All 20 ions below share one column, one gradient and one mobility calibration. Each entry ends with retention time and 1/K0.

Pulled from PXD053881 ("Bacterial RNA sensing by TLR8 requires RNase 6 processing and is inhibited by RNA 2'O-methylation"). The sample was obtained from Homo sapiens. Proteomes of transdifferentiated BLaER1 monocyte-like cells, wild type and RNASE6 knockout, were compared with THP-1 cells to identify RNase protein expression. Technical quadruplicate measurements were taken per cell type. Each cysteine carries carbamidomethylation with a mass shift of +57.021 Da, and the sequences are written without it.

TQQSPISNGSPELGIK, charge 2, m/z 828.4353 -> 1/K0 1.066, RT 43.0 min
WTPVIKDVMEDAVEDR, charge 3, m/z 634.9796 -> 1/K0 0.860, RT 74.0 min
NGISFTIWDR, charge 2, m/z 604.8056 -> 1/K0 0.895, RT 72.6 min
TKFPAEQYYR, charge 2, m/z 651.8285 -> 1/K0 0.917, RT 26.6 min
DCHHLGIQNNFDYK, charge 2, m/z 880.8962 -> 1/K0 1.070, RT 33.5 min
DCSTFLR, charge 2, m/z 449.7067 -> 1/K0 0.792, RT 26.8 min
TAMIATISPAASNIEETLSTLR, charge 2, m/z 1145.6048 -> 1/K0 1.261, RT 87.9 min
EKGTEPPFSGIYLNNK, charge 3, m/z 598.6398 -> 1/K0 0.817, RT 50.9 min
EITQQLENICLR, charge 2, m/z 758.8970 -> 1/K0 1.002, RT 63.0 min
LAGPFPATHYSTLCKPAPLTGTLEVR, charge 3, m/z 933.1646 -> 1/K0 1.032, RT 67.2 min
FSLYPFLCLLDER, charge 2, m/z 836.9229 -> 1/K0 1.080, RT 94.6 min
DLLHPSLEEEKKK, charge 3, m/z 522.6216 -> 1/K0 0.782, RT 21.9 min
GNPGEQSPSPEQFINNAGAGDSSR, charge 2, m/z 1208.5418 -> 1/K0 1.223, RT 53.5 min
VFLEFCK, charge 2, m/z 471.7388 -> 1/K0 0.804, RT 52.4 min
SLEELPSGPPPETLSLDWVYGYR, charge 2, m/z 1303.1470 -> 1/K0 1.332, RT 88.4 min
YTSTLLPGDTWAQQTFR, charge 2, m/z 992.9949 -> 1/K0 1.173, RT 75.4 min
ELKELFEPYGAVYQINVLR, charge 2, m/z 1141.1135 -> 1/K0 1.276, RT 84.1 min
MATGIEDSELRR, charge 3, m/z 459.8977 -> 1/K0 0.783, RT 23.2 min
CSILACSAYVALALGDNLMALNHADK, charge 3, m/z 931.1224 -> 1/K0 1.151, RT 94.4 min
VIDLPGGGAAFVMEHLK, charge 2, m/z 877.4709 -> 1/K0 1.229, RT 80.1 min